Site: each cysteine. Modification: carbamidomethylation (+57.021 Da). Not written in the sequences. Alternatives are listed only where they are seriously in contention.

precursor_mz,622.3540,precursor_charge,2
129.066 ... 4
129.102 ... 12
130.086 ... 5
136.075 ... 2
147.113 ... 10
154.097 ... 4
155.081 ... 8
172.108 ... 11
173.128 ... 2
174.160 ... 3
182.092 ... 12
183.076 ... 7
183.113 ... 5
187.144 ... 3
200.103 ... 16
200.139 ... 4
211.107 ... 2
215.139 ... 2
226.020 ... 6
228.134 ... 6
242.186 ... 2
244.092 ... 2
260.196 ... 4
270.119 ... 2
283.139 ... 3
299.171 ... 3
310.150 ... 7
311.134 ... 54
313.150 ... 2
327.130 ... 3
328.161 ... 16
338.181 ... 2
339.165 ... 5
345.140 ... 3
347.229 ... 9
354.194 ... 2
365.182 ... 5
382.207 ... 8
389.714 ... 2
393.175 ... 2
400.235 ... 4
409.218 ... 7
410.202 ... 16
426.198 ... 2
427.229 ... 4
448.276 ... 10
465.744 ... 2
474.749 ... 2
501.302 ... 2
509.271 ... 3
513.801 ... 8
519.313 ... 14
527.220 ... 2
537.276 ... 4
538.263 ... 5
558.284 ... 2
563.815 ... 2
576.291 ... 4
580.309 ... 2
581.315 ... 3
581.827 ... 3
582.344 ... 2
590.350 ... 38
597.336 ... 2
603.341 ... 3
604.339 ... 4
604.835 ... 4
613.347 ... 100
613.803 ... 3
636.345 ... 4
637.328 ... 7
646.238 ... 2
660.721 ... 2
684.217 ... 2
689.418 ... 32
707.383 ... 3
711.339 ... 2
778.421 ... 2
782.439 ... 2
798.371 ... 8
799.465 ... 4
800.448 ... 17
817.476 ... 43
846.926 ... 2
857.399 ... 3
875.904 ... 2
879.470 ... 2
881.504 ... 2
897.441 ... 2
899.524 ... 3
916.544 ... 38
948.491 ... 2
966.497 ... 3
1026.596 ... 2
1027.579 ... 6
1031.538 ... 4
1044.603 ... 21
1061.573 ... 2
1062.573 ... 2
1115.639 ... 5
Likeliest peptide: QAQVQVAATSLK
Reliability: 0.99
Mods: none; Molecular formula: C53H94N16O18; Error: +0.2 ppm; Intensity explained: 78%; Backbone bonds with an ion: 11 of 11; Observed mass: 1242.693 Da; Order not fixed by the main ion series: none
Ion assignments: y1-H2O at 129.102 | y1-NH3 at 130.086 | y1 at 147.113 | a2 at 172.108 | b2-H2O at 182.092 | b2-NH3 at 183.076 | b2 at 200.103 | QV-CO internal at 200.139 | QV internal at 228.134 | y2-H2O at 242.186 | y2 at 260.196 | AQV internal at 299.171 | b3-H2O at 310.150 | b3-NH3 at 311.134 | b3 at 328.161 | y3 at 347.229 | y8-H2O²⁺ at 400.235 | b4-H2O at 409.218 | b4-NH3 at 410.202 | b4 at 427.229 | y4 at 448.276 | y5-H2O at 501.302 | y10-H2O²⁺ at 513.801 | y5 at 519.313 | b5-H2O at 537.276 | b5-NH3 at 538.263 | y6 at 590.350 | precursor-H2O²⁺ at 613.347 | b6-H2O at 636.345 | b6-NH3 at 637.328 | y7 at 689.418 | b7-H2O at 707.383 | b8-H2O at 778.421 | y8-H2O at 799.465 | y8-NH3 at 800.448 | y8 at 817.476 | b9-H2O at 879.470 | y9-NH3 at 899.524 | y9 at 916.544 | b10-H2O at 966.497 | y10-H2O at 1026.596 | y10-NH3 at 1027.579 | y10 at 1044.603 | y11 at 1115.639

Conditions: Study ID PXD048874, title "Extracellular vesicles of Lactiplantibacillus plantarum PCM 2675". Peptides were produced with trypsin as the protease. The peptides were measured on Q Exactive HF.